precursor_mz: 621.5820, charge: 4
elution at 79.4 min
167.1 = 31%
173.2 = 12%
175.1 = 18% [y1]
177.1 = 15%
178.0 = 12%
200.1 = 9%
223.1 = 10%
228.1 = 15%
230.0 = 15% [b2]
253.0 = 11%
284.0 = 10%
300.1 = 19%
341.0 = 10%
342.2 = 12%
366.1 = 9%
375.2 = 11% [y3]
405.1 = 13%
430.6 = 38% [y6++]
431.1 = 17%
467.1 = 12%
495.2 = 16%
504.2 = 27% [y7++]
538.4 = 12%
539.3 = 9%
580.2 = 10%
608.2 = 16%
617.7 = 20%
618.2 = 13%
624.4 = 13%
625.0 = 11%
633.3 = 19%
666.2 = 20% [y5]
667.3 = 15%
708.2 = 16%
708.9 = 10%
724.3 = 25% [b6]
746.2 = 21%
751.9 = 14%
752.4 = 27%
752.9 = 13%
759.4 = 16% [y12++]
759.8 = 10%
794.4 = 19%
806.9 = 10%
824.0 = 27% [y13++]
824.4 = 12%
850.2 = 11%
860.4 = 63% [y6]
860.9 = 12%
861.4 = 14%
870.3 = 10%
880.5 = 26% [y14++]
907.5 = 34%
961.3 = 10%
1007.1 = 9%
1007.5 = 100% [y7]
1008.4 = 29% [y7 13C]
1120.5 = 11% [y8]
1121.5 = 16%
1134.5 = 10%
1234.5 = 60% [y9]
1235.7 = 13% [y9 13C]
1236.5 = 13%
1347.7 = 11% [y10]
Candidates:
1) TKLEDHLEGIINIFH[+57.0215]QYSIR: moderate, 75%
2) another sequence or form: very weak, 25%
Neutral mass: 2482.299 Da

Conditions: The proteins had been digested by trypsin. Fragmentation method: HCD. The fragment scans are low resolution (about ±0.5 m/z).